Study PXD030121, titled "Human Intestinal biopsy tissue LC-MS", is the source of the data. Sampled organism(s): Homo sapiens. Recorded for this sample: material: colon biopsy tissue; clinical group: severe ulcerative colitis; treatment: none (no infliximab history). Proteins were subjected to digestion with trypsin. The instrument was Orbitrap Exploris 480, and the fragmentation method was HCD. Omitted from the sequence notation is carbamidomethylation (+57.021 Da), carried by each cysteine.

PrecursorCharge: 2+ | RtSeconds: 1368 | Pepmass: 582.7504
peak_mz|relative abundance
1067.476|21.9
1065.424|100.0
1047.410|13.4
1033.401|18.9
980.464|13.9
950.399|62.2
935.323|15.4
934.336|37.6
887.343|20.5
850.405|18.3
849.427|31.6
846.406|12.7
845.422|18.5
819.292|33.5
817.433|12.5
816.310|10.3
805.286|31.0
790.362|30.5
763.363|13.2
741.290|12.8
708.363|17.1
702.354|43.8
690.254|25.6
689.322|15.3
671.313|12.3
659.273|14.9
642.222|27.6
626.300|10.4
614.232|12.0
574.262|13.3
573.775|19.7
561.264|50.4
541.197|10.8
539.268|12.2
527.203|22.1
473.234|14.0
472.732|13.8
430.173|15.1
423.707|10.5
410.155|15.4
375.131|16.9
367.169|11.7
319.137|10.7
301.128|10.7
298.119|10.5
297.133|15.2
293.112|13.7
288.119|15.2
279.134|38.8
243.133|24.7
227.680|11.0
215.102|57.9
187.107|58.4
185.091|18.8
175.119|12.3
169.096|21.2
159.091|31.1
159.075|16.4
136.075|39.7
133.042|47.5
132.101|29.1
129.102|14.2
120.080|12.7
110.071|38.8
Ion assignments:
110.07: Imm-H
132.10: y1
133.04: Imm-C(cam)
136.08: Imm-Y
187.11: a2
215.10: b2
243.13: y2-H2O
293.11: internal YE
301.13: internal HY
367.17: internal TQH
375.13: b3
430.17: internal HYE
527.20: internal CTQH
561.26: y4
671.31: y5-H2O
689.32: y5
741.29: b6
790.36: y6
950.40: y7
1033.40: b8
1047.41: y8-H2O
1065.42: y8
Proposed peptides: {"VDCTQHYEL": "very strong"}
Modified residues: only the fixed ones | Monoisotopic mass: 1163.4917 Da | Explained intensity: 47% | Cleavages seen: 7 of 8 | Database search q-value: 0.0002 | Source protein: Thioredoxin domain-containing protein 5 (TXNDC5, Q8NBS9) | Cleavage: one end was not made by the enzyme